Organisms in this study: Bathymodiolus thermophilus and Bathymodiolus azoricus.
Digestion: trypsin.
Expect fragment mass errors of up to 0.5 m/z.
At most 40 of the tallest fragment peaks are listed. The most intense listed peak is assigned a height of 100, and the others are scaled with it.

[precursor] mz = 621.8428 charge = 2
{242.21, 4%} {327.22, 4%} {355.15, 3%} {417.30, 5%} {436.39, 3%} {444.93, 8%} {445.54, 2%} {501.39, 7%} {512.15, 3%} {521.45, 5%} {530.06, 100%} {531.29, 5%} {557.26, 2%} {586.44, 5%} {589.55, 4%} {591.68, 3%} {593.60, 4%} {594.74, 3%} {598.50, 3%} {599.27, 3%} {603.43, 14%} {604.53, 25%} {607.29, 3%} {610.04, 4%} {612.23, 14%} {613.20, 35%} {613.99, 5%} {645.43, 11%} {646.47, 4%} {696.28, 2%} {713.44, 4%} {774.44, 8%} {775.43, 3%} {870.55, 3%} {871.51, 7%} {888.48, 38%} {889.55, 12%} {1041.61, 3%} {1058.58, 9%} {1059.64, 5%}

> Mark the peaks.
b3 = 242.21 | a4 = 327.22 | b4 = 355.15 | y3 = 417.30 | y7 2+ = 444.93 | y8 2+ = 501.39 | y9 2+ = 530.06 | y10 2+ = 586.44 | b6 = 598.50 | p-H2O 2+ = 613.20 | y5 = 645.43 | y5 isotope = 646.47 | b7-NH3 = 696.28 | b7 = 713.44 | y6 = 774.44 | y6 isotope = 775.43 | y7-H2O = 870.55 | y7-NH3 = 871.51 | y7 = 888.48 | y7 isotope = 889.55 | y9-NH3 = 1041.61 | y9 = 1058.58 | y9 isotope = 1059.64

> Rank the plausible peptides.
AIGINEDINKR
Confidence: secure, 99%
Next best: none found

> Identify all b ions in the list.
b3, b4, b6 and b7.

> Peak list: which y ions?
y3, y5, y6, y7, y8, y9 and y10.